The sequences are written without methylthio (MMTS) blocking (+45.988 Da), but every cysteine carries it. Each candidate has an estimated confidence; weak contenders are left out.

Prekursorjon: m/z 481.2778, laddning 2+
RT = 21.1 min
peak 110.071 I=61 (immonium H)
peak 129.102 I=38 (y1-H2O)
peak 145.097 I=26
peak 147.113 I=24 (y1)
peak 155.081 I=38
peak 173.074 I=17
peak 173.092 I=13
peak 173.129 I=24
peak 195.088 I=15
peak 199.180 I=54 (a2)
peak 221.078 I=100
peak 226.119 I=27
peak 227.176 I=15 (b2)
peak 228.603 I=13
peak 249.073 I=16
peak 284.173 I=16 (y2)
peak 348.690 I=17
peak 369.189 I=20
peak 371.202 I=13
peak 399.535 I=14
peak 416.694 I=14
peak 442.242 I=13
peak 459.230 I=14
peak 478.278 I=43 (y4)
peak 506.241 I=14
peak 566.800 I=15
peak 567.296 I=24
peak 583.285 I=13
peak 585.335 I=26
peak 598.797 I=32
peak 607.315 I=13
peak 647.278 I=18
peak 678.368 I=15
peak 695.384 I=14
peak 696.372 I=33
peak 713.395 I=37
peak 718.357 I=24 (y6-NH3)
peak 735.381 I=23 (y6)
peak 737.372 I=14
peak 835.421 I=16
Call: IIQEPPHK
Probability correct: 99%
Not ruled out: none close
Chemical formula: C44H72N12O12
Monoisotopic mass: 960.5393 Da
Precursor mass error: +1.9 ppm
Bond coverage: 4 of 7

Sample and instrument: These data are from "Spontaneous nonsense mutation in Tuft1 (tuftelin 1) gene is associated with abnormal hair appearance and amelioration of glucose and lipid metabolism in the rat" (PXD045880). The sample material stems from Rattus norvegicus. Sample conditions: strain: BXH6 recombinant inbred; material: liver; genotype: wild type. The digest was prepared with trypsin. Instrument used: Orbitrap Exploris 480. Fragmentation used: HCD.